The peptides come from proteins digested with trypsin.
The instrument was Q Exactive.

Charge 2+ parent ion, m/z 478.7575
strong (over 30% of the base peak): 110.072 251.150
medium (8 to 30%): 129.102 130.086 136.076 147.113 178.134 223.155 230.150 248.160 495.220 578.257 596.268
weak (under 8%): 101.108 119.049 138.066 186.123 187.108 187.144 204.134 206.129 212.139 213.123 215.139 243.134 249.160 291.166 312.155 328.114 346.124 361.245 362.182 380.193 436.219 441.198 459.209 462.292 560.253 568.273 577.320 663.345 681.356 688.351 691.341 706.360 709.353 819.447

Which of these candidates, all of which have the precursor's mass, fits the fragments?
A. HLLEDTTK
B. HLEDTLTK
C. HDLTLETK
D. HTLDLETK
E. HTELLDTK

HLEDTLTK, option B.

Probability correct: 99%
Peak annotations: 110.072 H immonium | 251.150 b2 | 223.155 a2 | 129.102 y1-H2O | 130.086 y1-NH3 | 147.113 y1 | 248.160 y2 | 596.268 b5 | 578.257 b5-H2O | 495.220 b4 | 230.150 y2-H2O | 706.360 y6 | 362.182 b3-H2O | 462.292 y4 | 459.209 int. LEDT | 346.124 int. EDT | 819.447 y7 | 691.341 b6-H2O | 215.139 int. TL | 328.114 int. EDT-H2O | 361.245 y3 | 681.356 a6 | 568.273 a5 | 187.144 int. TL-CO | 243.134 int. LE | 709.353 b6 | 380.193 b3 | 101.108 K immonium | 688.351 y6-H2O | 577.320 y5